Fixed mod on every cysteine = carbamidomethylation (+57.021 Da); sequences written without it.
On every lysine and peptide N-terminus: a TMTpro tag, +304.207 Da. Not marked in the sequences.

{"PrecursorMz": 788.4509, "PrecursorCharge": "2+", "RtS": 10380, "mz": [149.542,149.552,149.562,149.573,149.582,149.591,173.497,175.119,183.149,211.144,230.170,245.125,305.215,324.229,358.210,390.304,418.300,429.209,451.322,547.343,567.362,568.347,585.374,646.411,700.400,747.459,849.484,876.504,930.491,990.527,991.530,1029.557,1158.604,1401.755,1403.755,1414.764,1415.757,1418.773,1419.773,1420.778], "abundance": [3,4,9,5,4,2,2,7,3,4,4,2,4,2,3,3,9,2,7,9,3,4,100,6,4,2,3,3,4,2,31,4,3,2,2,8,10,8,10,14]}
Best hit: LEVTEDPLLSR
Probability correct: 99%
Modified residues: only the fixed ones
Intensity explained: 68%
Bonds covered: 7 of 10
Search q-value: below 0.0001
From protein: Matrix remodeling-associated protein 8 (Mxra8, Q9DBV4)
Residues: 153-163
Residues the ladder does not order: P7-S10
Explained peaks:
- y1, 175.119
- internal PL-CO, 183.149
- internal PL, 211.144
- y2-NH3, 245.125
- cleaved tag, 305.215
- internal PLL, 324.229
- y3-NH3, 358.210
- a1, 390.304
- b1, 418.300
- b2, 547.343
- y5-H2O, 567.362
- y5-NH3, 568.347
- y5, 585.374
- b3, 646.411
- y6, 700.400
- b4, 747.459
- b5, 876.504
- y8, 930.491
- b6, 991.530
- y9, 1029.557
- y10, 1158.604

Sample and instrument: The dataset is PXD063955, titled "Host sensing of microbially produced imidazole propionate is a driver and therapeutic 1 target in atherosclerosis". Taxon: Mus musculus. Peptides were produced with trypsin as the protease. Fragment spectra were generated by HCD and measured on Orbitrap Fusion.